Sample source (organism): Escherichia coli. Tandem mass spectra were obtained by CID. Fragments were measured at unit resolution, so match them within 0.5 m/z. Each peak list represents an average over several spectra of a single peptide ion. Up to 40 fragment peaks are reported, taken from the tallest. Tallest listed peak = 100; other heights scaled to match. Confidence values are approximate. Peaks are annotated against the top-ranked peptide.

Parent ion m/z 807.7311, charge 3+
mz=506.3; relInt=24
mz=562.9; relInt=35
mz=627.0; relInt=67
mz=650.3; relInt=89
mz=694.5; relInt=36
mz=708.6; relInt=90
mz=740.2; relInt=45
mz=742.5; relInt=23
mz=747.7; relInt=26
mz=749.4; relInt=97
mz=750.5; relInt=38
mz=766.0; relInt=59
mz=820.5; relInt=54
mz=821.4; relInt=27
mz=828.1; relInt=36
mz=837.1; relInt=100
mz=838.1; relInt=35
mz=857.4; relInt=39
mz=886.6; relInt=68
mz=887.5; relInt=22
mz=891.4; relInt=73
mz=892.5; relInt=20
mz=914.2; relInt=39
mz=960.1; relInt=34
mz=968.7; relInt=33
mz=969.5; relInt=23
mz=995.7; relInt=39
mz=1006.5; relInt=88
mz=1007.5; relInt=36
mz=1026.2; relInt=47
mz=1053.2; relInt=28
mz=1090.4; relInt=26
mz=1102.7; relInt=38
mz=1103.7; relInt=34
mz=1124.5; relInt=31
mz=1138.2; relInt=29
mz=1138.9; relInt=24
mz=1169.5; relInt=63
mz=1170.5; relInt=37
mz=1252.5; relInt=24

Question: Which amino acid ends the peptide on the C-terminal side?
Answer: K (lysine).

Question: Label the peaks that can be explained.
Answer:
650.3  y6
749.4  y7 +V
820.5  y8 +A
891.4  y9 +A
1006.5  y10 +D
1169.5  y11 +Y
742.5  b6
857.4  b7 +D
506.3  b9++ +GP
1124.5  b10 +L
562.9  b10++
1252.5  b11 +Q
627.0  b11++
708.6  b12++ +Y
766.0  b13++ +D
837.1  b15++ +AA
886.6  b16++ +V
960.1  b17++ +M[+15.9949]
995.7  b18++ +A
1053.2  b19++ +D
1102.7  b20++ +V
1138.2  b21++ +A
750.5  y7 iso1
821.4  y8 iso1
892.5  y9 iso1
1007.5  y10 iso1
1170.5  y11 iso1

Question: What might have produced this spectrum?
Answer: RPDLM[+15.9949]IDGPLQYDAAVM[+15.9949]ADVAK 99%

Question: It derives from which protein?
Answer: Phosphate acetyltransferase (pta, P0A9M8), residues 616 to 637.

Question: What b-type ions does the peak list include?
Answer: b6, b7, b9, b10, b11, b12, b13, b15, b16, b17, b18, b19, b20 and b21.